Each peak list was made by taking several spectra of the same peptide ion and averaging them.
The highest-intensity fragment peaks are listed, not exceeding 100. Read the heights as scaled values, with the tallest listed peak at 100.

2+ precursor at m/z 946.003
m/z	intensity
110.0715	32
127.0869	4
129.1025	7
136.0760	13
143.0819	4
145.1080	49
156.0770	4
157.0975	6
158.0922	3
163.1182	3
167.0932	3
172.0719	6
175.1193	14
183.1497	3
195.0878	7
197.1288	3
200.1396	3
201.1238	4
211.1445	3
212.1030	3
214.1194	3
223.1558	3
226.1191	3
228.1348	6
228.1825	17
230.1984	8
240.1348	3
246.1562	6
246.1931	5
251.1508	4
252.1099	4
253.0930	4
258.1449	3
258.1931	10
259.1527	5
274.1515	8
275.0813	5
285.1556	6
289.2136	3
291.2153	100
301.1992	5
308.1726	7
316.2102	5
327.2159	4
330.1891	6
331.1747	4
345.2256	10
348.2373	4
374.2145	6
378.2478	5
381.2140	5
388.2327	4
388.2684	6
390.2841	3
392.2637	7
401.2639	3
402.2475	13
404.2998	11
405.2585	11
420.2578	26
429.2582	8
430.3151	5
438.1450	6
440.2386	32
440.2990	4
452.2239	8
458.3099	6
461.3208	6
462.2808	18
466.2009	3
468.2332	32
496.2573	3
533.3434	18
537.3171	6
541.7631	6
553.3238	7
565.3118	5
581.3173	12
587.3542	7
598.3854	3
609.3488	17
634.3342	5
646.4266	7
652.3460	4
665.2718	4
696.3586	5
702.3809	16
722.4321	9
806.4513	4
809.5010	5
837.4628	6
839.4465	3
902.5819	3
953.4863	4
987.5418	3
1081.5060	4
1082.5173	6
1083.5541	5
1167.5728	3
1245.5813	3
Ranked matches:
* (itraq4)-EGHLNLC(cam)NYLIEK(itraq4) 99%
Formula: C78[13C]6H135N21[15N]2O24S; Calculated mass: 1889.9913 Da; Matched intensity: 51%; Cleavages seen: 10 of 12
Assigned peaks:
- y1, 291.22
- y2, 420.26
- y3, 533.34
- y4, 646.43
- y7, 1083.55
- b1, 274.15
- b2, 331.17
- b3, 468.23
- b4, 581.32
- b8, 1082.52
- b8^2, 541.76
- b9, 1245.58
- y2-H2O, 402.25
- a1, 246.16
- a3, 440.24
- a4, 553.32
- internal-GH-CO, 167.09
- internal-GH, 195.09
- internal-LN-CO, 200.14
- internal-HL-CO, 223.16
- internal-LN, 228.13
- internal-HL, 251.15
- internal-C(cam)N, 275.08
- internal-GHL, 308.17
- internal-C(cam)NY, 438.15
- imm(H), 110.07
- imm(Y), 136.08
- tag ion, 145.11

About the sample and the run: Species sampled: Plasmodium falciparum. Spectra were acquired by HCD fragmentation.